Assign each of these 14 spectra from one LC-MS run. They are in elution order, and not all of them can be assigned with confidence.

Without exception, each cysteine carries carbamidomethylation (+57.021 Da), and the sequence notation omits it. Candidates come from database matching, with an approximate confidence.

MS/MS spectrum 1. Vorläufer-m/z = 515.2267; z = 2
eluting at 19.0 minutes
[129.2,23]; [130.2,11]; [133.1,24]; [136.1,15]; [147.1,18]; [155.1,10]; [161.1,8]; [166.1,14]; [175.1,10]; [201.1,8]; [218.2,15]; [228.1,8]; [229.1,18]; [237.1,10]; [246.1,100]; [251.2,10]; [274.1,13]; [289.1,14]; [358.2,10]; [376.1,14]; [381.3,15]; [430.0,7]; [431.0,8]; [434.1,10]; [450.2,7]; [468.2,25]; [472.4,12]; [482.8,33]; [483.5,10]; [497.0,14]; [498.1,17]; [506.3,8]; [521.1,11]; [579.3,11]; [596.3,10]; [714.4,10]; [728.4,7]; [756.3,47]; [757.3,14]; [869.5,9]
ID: CLCQSYAK (prob. 99%)
Elemental formula: C42H68N12O14S2
Monoisotopic mass: 1028.4419 Da
Peak identities: 129.2: y1-H2O; 133.1: a1; 136.1: Imm-Y; 147.1: y1; 201.1: y2-NH3; 218.2: y2; 246.1: a2; 274.1: b2; 381.3: y3; 434.1: b3; 450.2: y4-H2O; 468.2: y4; 506.3: prec-H2O²⁺; 579.3: y5-NH3; 596.3: y5; 756.3: y6; 757.3: y6 13C; 869.5: y7

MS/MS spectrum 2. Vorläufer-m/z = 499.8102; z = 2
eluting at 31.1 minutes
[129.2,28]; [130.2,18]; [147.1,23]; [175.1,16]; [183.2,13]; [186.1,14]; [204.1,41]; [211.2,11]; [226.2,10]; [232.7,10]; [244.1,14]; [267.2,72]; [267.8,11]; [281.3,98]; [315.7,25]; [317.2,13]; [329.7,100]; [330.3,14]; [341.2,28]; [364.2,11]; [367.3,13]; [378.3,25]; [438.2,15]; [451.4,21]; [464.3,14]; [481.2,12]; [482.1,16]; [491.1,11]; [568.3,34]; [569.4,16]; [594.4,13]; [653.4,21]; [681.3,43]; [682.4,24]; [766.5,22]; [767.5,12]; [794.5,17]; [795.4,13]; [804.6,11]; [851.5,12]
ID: PLRPPPPPK (prob. 99%)
Elemental formula: C48H79N13O10
Monoisotopic mass: 997.6073 Da
Peak identities: 147.1: y1; 183.2: a2; 211.2: b2; 232.7: b4²⁺; 244.1: y2; 281.3: b5²⁺; 329.7: b6²⁺; 341.2: y3; 367.3: b3; 438.2: y4; 451.4: y8²⁺; 464.3: b4; 491.1: prec-H2O²⁺

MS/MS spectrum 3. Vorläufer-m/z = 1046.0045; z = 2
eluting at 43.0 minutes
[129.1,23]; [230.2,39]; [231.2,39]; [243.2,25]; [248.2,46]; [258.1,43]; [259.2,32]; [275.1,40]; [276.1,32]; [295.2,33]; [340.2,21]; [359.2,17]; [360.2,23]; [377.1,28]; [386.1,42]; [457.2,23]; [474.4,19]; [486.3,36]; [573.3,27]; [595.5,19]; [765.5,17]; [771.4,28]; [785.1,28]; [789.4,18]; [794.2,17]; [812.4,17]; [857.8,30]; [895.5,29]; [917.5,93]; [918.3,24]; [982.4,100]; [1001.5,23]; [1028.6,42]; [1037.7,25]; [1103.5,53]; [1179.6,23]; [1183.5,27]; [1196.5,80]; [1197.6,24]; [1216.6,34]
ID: QFTPCQLLADHANSPNKK with a sodium ion in place of a proton (+21.982 Da); the site is not settled (prob. 90%)
Peak identities: 129.1: y1-H2O; 248.2: a2; 258.1: b2-H2O or y2-NH3; 275.1: y2; 359.2: b3-H2O; 360.2: b3-NH3; 377.1: b3; 457.2: b4-NH3; 486.3: y4; 573.3: y5; 857.8: y15²⁺; 895.5: y8; 982.4: y17²⁺; 1037.7: prec-NH3²⁺; 1103.5: y10; 1196.5: b10; 1197.6: b10 13C; 1216.6: y11

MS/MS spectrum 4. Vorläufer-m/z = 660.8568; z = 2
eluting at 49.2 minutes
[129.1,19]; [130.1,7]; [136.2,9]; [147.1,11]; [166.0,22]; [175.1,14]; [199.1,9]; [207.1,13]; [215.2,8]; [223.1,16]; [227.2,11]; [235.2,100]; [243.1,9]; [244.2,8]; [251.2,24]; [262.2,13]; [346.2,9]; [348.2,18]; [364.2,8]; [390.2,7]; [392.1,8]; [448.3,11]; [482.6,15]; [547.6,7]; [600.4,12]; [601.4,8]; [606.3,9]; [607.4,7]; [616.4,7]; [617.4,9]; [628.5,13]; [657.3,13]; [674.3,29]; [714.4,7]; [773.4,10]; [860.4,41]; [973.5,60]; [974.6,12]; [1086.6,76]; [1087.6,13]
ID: PHLLSVPELCR (prob. 99%)
Elemental formula: C58H97N17O16S
Monoisotopic mass: 1319.7020 Da
Peak identities: 175.1: y1; 207.1: a2; 235.2: b2; 348.2: b3; 448.3: y3; 657.3: y5-NH3; 674.3: y5; 773.4: y6; 860.4: y7; 973.5: y8; 974.6: y8 13C; 1086.6: y9; 1087.6: y9 13C

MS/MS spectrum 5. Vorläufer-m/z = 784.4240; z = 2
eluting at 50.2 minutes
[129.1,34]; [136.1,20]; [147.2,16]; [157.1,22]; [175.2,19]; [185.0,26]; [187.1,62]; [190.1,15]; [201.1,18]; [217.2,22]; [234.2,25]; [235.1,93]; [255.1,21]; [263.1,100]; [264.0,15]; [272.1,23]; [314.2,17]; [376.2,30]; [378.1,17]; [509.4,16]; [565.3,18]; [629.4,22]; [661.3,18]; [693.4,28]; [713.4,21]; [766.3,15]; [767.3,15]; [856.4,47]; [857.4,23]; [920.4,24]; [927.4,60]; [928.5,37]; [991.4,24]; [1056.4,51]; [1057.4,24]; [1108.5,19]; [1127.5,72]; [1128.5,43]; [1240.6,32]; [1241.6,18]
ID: ATTTSHNPLANILSK (prob. 60%); KGQDSIEPVPGQKGK (prob. 5%); other (prob. 35%)
Peak identities (best match): 129.1: y1-H2O; 147.2: y1; 217.2: y2-NH3; 234.2: y2; 713.4: b7; 1108.5: b11

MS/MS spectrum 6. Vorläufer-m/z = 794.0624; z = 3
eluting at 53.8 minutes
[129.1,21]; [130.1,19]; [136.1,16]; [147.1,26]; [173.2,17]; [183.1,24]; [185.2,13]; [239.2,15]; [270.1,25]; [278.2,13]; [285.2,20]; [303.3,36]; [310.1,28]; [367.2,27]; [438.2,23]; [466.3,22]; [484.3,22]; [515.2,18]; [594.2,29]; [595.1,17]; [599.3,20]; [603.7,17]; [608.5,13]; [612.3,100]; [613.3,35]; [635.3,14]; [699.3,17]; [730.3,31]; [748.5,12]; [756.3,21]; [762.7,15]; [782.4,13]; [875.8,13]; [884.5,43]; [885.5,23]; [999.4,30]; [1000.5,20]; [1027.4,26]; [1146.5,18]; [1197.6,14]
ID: LSSPLHFVNTHFN(deam)GAGSPPDGVK picked at isotope +1 (prob. 90%)
Elemental formula: C107H159N29O33
Monoisotopic mass: 2378.1655 Da
Peak identities: 129.1: y1-H2O; 147.1: y1; 173.2: a2; 183.1: b2-H2O; 270.1: b3-H2O; 285.2: y3-H2O; 303.3: y3; 367.2: b4-H2O; 515.2: y5; 594.2: y6-H2O; 612.3: y6; 613.3: y6 13C; 635.3: b6; 699.3: y7; 748.5: b13²⁺; 756.3: y8; 782.4: b7; 884.5: y10; 885.5: y10 13C; 999.4: y11; 1000.5: y11 13C; 1146.5: y12

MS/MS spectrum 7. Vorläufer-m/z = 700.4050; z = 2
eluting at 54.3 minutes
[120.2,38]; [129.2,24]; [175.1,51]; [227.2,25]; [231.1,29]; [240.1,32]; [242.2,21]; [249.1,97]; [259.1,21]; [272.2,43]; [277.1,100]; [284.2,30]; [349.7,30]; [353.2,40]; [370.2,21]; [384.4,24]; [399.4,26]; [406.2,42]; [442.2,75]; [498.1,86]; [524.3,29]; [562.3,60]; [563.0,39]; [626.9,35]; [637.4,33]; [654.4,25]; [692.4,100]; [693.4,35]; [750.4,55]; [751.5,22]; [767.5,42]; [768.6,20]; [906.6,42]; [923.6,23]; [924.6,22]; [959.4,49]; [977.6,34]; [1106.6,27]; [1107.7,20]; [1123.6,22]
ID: FEEAGVLLLRPR (prob. 99%)
Elemental formula: C64H106N18O17
Monoisotopic mass: 1398.7983 Da
Peak identities: 175.1: y1; 249.1: a2; 259.1: b2-H2O; 272.2: y2; 277.1: b2; 384.4: y6²⁺; 406.2: b3; 498.1: y9²⁺; 524.3: y4-NH3; 562.3: y10²⁺; 626.9: y11²⁺; 654.4: y5; 767.5: y6; 768.6: y6 13C; 923.6: y8; 1106.6: y10-NH3; 1107.7: y10-NH3 13C; 1123.6: y10

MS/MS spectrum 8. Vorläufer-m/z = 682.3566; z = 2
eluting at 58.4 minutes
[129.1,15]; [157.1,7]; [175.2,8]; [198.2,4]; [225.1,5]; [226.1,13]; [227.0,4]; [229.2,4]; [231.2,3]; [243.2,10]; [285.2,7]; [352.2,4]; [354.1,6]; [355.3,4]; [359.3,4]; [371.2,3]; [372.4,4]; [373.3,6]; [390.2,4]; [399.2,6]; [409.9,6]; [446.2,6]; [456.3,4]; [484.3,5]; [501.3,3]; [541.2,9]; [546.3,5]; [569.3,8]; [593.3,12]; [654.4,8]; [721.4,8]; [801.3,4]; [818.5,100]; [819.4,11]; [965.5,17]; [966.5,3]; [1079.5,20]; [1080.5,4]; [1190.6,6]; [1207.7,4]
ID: GVQNFPQFSALR (prob. 99%)
Elemental formula: C62H94N18O17
Monoisotopic mass: 1362.7044 Da
Peak identities: 129.1: a2; 175.2: y1; 285.2: b3; 352.2: y6-H2O²⁺; 359.3: y3; 371.2: a4; 399.2: b4; 409.9: y7²⁺; 446.2: y4; 546.3: b5; 593.3: y5; 721.4: y6; 818.5: y7; 819.4: y7 13C; 965.5: y8; 966.5: y8 13C; 1079.5: y9; 1080.5: y9 13C; 1190.6: y10-NH3; 1207.7: y10

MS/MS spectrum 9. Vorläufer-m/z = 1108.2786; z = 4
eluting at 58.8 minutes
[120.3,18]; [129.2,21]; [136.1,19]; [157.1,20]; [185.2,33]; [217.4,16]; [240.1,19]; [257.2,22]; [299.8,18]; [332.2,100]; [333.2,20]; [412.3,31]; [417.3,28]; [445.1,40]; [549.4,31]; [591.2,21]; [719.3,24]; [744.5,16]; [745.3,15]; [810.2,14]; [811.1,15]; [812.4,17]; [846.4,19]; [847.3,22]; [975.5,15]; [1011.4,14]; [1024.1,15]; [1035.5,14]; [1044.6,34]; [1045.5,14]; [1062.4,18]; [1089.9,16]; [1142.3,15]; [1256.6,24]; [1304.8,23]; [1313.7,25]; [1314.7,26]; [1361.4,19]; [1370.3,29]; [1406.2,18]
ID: SPFIPSDYQQQQSLALNSSCMVQEHLHLEQQQQHHQK picked at isotope +1 (prob. 60%); SPFIPSDYQQQQSLALNSSCMVQEHLHLEQQQQ(deam)HHQK (prob. 5%); SPFIPSDYQQQQSLALNSSCMVQEHLHLEQQQ(deam)QHHQK (prob. 5%); SPFIPSDYQQQQSLALNSSCMVQEHLHLEQQ(deam)QQHHQK (prob. 5%); other (prob. 25%)
Peak identities (best match): 120.3: Imm-F; 129.2: y1-H2O; 136.1: Imm-Y; 157.1: a2; 185.2: b2; 257.2: y2-H2O; 332.2: b3; 412.3: y3; 417.3: a4; 445.1: b4; 549.4: y4; 744.5: b7; 975.5: y24³⁺; 1024.1: y16²⁺; 1035.5: b9; 1044.6: y8-NH3; 1045.5: y8-NH3 13C; 1089.9: y27³⁺ or y17²⁺; 1256.6: y20²⁺; 1304.8: y21-H2O²⁺; 1313.7: y21²⁺; 1361.4: b24-H2O²⁺ or y22-H2O²⁺; 1370.3: y22²⁺ or b24²⁺

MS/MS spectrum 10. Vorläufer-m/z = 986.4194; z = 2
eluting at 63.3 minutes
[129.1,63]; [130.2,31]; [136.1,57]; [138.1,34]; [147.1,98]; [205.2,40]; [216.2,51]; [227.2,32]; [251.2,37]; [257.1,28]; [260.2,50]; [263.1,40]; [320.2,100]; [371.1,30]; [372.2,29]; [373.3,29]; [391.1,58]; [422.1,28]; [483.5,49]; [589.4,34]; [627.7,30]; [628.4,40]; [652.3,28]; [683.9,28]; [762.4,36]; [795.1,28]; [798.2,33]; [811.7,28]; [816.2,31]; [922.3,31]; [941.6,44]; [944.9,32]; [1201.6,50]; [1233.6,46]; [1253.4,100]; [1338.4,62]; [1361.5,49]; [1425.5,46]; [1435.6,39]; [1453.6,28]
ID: not identified

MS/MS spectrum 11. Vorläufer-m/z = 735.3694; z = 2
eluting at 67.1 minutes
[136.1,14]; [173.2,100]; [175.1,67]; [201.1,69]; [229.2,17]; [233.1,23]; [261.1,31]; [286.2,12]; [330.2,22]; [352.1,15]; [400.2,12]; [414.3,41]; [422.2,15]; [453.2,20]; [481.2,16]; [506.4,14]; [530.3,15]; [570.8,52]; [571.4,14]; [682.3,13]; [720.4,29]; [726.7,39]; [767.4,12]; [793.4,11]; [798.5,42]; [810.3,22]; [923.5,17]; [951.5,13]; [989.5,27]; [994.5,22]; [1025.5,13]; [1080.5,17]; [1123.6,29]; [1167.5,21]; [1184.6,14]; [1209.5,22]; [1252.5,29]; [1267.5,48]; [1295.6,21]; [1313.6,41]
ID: SLEEAIQFINQR, carrying a sodium ion in place of a proton (+21.982 Da) at an undetermined site (prob. 90%)
Peak identities: 173.2: a2; 175.1: y1; 201.1: b2; 286.2: y2-NH3; 352.1: b3; 400.2: y3-NH3; 453.2: a4; 481.2: b4; 530.3: y4; 726.7: prec-H2O²⁺; 793.4: b7; 989.5: y8; 1025.5: a9; 1167.5: b10; 1252.5: y10-NH3; 1295.6: b11

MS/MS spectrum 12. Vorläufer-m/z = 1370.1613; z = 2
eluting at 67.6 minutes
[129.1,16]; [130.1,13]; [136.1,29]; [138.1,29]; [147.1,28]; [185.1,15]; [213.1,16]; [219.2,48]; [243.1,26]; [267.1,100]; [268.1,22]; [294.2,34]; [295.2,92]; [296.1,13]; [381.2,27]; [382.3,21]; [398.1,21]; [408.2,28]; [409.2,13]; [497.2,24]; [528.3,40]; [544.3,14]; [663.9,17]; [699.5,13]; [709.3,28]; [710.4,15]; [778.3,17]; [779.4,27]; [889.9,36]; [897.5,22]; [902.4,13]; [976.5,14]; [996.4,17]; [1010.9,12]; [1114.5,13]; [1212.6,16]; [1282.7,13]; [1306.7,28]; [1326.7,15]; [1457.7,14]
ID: YMLEPDPDKRPDIYQVSYFSFK picked at isotope +1 (prob. 85%); other (prob. 15%)
Elemental formula: C128H184N28O37S
Monoisotopic mass: 2737.3098 Da
Peak identities: 129.1: y1-H2O; 147.1: y1; 267.1: a2; 294.2: y2; 295.2: b2; 381.2: y3; 408.2: b3; 528.3: y4; 778.3: y6; 889.9: y14²⁺; 1457.7: b12

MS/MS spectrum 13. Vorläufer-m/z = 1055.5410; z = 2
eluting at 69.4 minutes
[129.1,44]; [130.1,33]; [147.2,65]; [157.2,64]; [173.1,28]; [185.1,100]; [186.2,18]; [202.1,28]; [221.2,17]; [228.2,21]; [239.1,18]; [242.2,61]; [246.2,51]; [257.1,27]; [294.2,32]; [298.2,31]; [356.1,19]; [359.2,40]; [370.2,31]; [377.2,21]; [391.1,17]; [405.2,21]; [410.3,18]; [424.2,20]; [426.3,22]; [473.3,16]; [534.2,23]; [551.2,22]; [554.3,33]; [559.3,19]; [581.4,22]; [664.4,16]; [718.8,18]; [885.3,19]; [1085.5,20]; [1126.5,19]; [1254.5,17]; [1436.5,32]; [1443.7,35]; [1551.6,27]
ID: AILQQLGLNSTCDDSILVK, carrying a sodium ion in place of a proton (+21.982 Da) at an undetermined site (prob. 90%)
Peak identities: 129.1: y1-H2O; 147.2: y1; 157.2: a2; 185.1: b2; 228.2: y2-H2O; 246.2: y2; 298.2: b3; 359.2: y3; 426.3: b4; 554.3: b5; 559.3: y5; 1443.7: y13; 1551.6: b14

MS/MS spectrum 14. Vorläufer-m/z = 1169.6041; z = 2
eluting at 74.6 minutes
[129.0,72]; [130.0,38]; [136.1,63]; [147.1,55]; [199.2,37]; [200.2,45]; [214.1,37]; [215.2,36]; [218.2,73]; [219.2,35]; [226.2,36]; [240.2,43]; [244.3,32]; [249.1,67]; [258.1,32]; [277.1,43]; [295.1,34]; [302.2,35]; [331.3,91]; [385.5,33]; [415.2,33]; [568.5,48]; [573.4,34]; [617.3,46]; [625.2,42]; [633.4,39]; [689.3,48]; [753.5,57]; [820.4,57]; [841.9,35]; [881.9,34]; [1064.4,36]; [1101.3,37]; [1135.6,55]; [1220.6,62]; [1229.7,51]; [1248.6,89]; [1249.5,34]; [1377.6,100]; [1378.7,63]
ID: YLEEERPFAIEQVTGMLLAK picked at isotope +1 (prob. 75%); other (prob. 25%)
Peak identities: 129.0: y1-H2O; 147.1: y1; 200.2: y2-H2O; 218.2: y2; 249.1: a2; 277.1: b2; 331.3: y3; 689.3: b11²⁺; 753.5: b12²⁺; 820.4: b6; 881.9: b15²⁺; 1064.4: b8; 1135.6: b9; 1248.6: b10; 1249.5: b10 13C; 1377.6: b11; 1378.7: b11 13C

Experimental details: Source species: Homo sapiens. Sample conditions: run type: fraction series; strain: HCCLM3; material: cultured cells; health: hepatocellular carcinoma; medium: DMEM with 10% fetal bovine serum; extract: whole-cell lysate tryptic peptides, high-pH reversed-phase fractionated; fraction: 6. The peptides result from digestion with trypsin. Tandem mass spectra were obtained on Q Exactive HF by means of HCD fragmentation. Fragment masses are of low resolution, good to about 0.5 m/z.